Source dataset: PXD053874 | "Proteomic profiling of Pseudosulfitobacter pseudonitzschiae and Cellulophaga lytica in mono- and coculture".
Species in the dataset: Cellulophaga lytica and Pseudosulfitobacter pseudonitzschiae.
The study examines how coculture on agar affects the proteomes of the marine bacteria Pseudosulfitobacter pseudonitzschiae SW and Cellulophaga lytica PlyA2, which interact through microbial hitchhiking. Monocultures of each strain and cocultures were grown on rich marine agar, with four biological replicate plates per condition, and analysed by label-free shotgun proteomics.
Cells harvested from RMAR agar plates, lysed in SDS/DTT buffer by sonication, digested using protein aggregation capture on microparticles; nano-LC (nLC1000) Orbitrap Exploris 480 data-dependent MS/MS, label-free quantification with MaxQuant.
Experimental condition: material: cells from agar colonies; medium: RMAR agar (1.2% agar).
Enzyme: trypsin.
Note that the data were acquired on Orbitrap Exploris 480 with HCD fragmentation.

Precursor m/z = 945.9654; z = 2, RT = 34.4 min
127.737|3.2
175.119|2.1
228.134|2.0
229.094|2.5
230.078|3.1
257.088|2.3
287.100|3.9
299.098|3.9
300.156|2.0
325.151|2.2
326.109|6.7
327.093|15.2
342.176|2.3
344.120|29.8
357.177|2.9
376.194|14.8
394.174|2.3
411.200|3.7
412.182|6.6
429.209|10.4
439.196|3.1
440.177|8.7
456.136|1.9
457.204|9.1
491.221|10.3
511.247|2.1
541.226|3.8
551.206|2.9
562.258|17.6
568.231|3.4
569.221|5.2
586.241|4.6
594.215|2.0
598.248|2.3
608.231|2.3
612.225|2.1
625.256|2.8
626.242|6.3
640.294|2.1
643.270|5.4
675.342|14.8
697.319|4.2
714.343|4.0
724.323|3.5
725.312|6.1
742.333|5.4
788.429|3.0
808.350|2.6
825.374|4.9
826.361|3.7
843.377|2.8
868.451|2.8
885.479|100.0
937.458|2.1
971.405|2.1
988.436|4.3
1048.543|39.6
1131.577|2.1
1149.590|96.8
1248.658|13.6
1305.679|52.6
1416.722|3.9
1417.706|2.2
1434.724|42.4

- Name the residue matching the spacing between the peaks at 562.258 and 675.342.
  That is a gap of 113.084, so it matches leucine or isoleucine (L/I) (residue mass 113.084).

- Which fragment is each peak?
  175.119 = y1; 376.194 = y3; 491.221 = y4; 562.258 = y5; 675.342 = y6; 788.429 = y7; 885.479 = y8; 1048.543 = y9; 1149.590 = y10; 1248.658 = y11; 1305.679 = y12; 1434.724 = y13; 230.078 = b2; 287.100 = b3; 344.120 = b4; 457.204 = b5; 586.241 = b6; 643.270 = b7; 742.333 = b8; 843.377 = b9; 868.451 = y8-NH3; 1131.577 = y10-H2O; 1416.722 = y13-H2O; 1417.706 = y13-NH3; 326.109 = b4-H2O; 327.093 = b4-NH3; 439.196 = b5-H2O; 440.177 = b5-NH3; 568.231 = b6-H2O; 569.221 = b6-NH3; 625.256 = b7-H2O; 626.242 = b7-NH3; 724.323 = b8-H2O; 725.312 = b8-NH3; 825.374 = b9-H2O; 826.361 = b9-NH3; 988.436 = b10-H2O; 429.209 = a5; 714.343 = a8; 937.458 = prec-NH3 2+; 228.134 = internal GGI; 229.094 = internal NGG; 300.156 = internal GIE; 342.176 = internal NGGI; 357.177 = internal GGIE

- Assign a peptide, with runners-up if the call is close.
  DNGGIEGVTYPILADSNR
Chance of being right: 99%

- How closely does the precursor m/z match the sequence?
  Theoretical m/z 945.9632; mass error +2.3 ppm.